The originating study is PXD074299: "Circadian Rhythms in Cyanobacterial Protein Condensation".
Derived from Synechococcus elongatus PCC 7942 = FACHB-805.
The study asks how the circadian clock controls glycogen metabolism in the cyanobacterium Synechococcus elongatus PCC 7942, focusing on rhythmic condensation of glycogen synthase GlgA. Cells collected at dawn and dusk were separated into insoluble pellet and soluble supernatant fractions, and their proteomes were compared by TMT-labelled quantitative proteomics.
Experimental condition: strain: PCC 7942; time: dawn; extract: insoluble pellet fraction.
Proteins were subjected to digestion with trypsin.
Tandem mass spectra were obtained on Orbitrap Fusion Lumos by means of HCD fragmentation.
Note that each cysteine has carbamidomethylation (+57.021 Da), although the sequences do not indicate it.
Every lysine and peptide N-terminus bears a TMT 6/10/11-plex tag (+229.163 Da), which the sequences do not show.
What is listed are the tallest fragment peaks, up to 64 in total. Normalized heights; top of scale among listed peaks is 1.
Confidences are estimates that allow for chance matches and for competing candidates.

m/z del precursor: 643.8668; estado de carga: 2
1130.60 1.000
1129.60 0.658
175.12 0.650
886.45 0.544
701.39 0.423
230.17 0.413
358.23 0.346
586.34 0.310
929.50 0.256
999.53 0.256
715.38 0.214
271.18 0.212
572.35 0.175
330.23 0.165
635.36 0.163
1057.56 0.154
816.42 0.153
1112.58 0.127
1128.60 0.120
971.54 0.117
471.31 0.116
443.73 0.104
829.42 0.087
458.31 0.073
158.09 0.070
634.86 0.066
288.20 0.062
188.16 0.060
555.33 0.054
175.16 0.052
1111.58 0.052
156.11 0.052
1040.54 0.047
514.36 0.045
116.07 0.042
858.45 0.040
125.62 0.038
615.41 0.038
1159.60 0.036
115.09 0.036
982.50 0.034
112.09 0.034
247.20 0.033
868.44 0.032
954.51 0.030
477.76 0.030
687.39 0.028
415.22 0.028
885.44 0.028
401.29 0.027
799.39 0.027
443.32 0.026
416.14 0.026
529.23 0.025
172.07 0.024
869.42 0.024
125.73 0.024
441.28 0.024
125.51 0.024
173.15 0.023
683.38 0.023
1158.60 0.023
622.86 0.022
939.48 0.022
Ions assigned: 175.12 y1 +R; 288.20 y2 +I; 401.29 y3 +I; 458.31 y4 +G; 572.35 y5 +N; 701.39 y6 +E; 816.42 y7 +D; 929.50 y8 +L; 358.23 b1 +Q; 471.31 b2 +L; 586.34 b3 +D; 715.38 b4 +E; 829.42 b5 +N; 886.45 b6 +G; 999.53 b7 +I; 158.09 y1-NH3; 271.18 y2-NH3; 441.28 y4-NH3; 555.33 y5-NH3; 683.38 y6-H2O; 799.39 y7-NH3; 868.44 b6-H2O; 869.42 b6-NH3; 982.50 b7-NH3; 330.23 a1; 443.32 a2; 687.39 a4; 858.45 a6; 971.54 a7; 634.86 parent-H2O++; 635.36 parent-NH3++; 172.07 internal-NG; 416.14 internal-DENG; 112.09 immonium R-NH3; 230.17 cleaved tag
First choice: QLDENGIIR, probability 99%
Error: -0.2 ppm; Matched intensity: 64%; Bond coverage: 8 of 8; Neutral mass: 1285.719 Da